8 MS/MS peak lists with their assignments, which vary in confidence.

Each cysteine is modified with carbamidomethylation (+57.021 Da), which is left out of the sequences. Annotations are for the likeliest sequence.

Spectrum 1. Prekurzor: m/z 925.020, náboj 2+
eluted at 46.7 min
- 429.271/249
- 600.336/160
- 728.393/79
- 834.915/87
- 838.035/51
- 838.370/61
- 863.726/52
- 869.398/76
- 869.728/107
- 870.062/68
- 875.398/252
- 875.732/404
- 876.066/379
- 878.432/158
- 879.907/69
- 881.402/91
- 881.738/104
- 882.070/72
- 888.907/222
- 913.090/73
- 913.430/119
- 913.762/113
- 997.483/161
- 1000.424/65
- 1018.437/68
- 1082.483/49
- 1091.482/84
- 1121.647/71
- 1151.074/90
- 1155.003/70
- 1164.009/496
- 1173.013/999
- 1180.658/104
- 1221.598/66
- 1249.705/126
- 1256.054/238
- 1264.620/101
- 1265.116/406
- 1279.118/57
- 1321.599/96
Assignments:
600.336	y5
728.393	y6 +Q
1180.658	y10
1121.647	b10
1249.705	b11 +Q
Peptide: LLVLDDPELIQPIQDK, probability 60%

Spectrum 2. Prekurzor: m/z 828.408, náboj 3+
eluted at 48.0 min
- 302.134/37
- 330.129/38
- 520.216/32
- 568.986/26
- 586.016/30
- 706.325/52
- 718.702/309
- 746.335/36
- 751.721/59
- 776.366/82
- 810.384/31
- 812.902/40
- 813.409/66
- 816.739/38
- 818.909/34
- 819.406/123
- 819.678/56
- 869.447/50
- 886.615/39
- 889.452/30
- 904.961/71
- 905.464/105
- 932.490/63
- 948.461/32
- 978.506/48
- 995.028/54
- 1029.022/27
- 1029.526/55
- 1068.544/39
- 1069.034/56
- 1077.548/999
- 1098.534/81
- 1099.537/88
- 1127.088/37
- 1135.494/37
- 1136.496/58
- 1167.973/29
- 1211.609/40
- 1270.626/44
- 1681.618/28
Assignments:
706.325	y6
819.406	y7 +I
932.490	y8 +L
812.902	y14(2+)
869.447	y15(2+) +I
904.961	y16(2+) +A
978.506	y17(2+) +F
1029.022	y18(2+) +T
1077.548	y19(2+) +P
718.702	y19(3+)
1127.088	y20(2+) +V
751.721	y20(3+)
330.129	b3 +N[Deamidated]DV
746.335	b7
776.366	b14(2+)
889.452	b16(2+) +LI
1068.544	y19-H2O(2+)
1069.034	y19-NH3(2+)
302.134	a3
813.409	y14(2+) iso1
905.464	y16(2+) iso1
1029.526	y18(2+) iso1
Peptide: N[Deamidated]DVPTFAICHGPQILIDTDDLK, probability 85%

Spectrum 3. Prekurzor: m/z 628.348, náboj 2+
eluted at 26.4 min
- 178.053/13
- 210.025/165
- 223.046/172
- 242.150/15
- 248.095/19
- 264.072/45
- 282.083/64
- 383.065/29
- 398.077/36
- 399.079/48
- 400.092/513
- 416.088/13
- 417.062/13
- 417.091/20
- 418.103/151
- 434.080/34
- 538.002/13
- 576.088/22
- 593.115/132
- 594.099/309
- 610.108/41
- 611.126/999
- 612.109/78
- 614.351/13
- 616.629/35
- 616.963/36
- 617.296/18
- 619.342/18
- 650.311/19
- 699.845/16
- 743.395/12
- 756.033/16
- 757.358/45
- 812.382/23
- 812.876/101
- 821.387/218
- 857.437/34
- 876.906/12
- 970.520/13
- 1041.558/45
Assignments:
614.351	y6
743.395	y7 +E
857.437	y8 +N
970.520	y9 +L
1041.558	y10 +A
619.342	prec-H2O(2+)
Peptide: ITALNEGLEAPK, probability 90%

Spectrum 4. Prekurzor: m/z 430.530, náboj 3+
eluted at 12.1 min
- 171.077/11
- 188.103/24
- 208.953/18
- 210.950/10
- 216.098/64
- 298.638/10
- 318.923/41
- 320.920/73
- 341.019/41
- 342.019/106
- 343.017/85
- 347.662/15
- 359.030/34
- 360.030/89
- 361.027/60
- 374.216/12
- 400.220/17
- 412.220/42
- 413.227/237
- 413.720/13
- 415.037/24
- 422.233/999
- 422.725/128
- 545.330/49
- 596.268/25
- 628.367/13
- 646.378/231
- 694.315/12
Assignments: no ion series assigned
Peptide: unassigned

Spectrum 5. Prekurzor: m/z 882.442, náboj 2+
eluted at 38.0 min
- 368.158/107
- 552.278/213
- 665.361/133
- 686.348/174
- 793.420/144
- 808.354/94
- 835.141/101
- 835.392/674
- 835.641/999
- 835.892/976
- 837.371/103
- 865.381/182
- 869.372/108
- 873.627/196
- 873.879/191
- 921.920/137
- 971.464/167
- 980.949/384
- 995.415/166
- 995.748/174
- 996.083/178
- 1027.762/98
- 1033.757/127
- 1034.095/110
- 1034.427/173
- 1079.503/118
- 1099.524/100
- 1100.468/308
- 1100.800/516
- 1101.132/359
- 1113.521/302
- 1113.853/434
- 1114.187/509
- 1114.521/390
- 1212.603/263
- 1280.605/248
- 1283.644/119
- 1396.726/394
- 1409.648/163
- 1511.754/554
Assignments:
368.158	y3 +DPH
552.278	y5 +AL
665.361	y6 +L
793.420	y7 +Q
1280.605	y12
1409.648	y13 +E
971.464	b10
1099.524	b11 +Q
1212.603	b12 +L
1283.644	b13 +A
1396.726	b14 +L
1511.754	b15 +D
Peptide: ALGIEGGCNVQLALDPH, probability 99%

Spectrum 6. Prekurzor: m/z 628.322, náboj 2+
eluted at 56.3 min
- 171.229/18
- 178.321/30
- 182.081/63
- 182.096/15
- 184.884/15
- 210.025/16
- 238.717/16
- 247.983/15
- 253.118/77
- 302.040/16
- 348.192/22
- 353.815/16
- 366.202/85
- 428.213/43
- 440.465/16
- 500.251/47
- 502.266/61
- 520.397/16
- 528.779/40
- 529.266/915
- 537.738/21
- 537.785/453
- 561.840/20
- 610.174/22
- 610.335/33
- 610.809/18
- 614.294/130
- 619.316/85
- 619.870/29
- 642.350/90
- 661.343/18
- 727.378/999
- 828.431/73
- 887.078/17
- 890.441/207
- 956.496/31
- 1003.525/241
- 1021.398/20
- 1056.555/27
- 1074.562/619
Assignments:
182.081	y1 +Y
253.118	y2 +A
366.202	y3 +L
529.266	y4 +Y
642.350	y5 +L
828.431	y6 +W
956.496	y7 +Q
428.213	b4
614.294	b5 +W
727.378	b6 +L
890.441	b7 +Y
1003.525	b8 +L
1074.562	b9 +A
348.192	y3-H2O
1056.555	b9-H2O
619.316	prec-H2O(2+)
Peptide: EAVQWLYLAY, probability 99%

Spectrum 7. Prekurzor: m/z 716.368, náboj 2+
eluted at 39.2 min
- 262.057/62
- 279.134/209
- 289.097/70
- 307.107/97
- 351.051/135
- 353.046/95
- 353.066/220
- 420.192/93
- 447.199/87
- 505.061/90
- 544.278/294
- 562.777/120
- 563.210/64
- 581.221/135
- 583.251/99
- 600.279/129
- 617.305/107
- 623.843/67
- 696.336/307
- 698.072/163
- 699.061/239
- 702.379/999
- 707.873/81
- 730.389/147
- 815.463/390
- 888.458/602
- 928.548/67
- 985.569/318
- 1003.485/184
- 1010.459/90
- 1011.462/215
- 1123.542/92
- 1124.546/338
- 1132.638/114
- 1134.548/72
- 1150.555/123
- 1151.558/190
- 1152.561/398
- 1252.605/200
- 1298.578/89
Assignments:
888.458	y8
1003.485	y9 +D
1150.555	y10 +F
544.278	b5
Peptide: PALFDPAPLYGDR, probability 80%

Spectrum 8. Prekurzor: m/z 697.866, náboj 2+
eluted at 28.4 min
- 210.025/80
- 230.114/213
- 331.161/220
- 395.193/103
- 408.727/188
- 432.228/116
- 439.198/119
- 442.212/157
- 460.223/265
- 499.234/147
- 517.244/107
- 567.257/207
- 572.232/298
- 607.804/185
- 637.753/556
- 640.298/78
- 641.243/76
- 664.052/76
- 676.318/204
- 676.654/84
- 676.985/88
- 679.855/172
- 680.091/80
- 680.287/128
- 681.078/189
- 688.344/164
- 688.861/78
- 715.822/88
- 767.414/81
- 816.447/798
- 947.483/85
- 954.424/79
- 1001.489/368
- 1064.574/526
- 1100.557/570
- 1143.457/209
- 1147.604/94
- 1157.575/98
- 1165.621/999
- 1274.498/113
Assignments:
230.114	y2 +PN
331.161	y3 +T
954.424	y10
1064.574	b11
1165.621	b12 +T
1147.604	b12-H2O
688.861	prec-H2O(2+)
Peptide: TILLGDAAHATTPN, probability 65%

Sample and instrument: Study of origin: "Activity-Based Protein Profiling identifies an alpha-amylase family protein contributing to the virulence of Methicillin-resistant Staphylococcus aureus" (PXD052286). Sample source (organism): Staphylococcus aureus. Proteolysis was carried out with trypsin. Instrument: LTQ Orbitrap (fragmentation by CID).